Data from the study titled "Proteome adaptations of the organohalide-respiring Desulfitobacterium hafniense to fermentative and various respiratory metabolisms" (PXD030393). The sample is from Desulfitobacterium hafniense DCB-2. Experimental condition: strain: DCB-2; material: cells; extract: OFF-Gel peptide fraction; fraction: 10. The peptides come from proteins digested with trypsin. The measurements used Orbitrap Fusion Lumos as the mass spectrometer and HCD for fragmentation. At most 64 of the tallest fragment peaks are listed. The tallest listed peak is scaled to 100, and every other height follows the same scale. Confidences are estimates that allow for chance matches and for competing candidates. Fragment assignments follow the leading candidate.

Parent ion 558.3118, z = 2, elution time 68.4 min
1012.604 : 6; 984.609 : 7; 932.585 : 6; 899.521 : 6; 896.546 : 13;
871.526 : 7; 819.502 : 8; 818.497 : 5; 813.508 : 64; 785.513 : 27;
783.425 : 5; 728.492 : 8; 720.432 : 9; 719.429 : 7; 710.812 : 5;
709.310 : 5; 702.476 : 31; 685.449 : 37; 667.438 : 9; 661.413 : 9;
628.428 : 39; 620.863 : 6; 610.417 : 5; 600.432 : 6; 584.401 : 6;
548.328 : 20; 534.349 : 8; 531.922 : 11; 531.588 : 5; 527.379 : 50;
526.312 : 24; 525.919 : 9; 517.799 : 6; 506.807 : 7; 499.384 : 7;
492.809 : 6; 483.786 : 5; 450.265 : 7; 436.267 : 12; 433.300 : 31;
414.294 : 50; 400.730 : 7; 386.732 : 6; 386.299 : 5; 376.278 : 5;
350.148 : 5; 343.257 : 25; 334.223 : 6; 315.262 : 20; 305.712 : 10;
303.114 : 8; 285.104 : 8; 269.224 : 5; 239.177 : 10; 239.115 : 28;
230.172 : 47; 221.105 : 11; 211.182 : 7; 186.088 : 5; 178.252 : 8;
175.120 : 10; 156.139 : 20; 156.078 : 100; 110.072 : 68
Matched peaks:
156.078	y1 +H
303.114	y2 +M(+15.99)
343.257	b1 +(+229.16)-I
414.294	b2 +A
527.379	b3 +L
628.428	b4 +T
685.449	b5 +G
813.508	b6 +Q
239.115	y2-CH4SO
285.104	y2-H2O
610.417	b4-H2O
667.438	b5-H2O
896.546	b7-CH4SO
315.262	a1
386.299	a2
499.384	a3
600.432	a4
785.513	a6
526.312	precursor-CH4SO++
186.088	int. GQ
110.072	imm(H)
230.172	intact tag
Peptide call: (+229.16)-IALTGQM(+15.99)H
Match confidence: confident
Alternatives: -
Monoisotopic mass: 1114.6008 Da
Intensity explained: 64%
Protein match: Glutamate--tRNA ligase (gltX, Q250Q8)
Protein's organism: Desulfitobacterium hafniense
Peptide ends: one end was not made by the enzyme
Order not fixed by the main ion series: none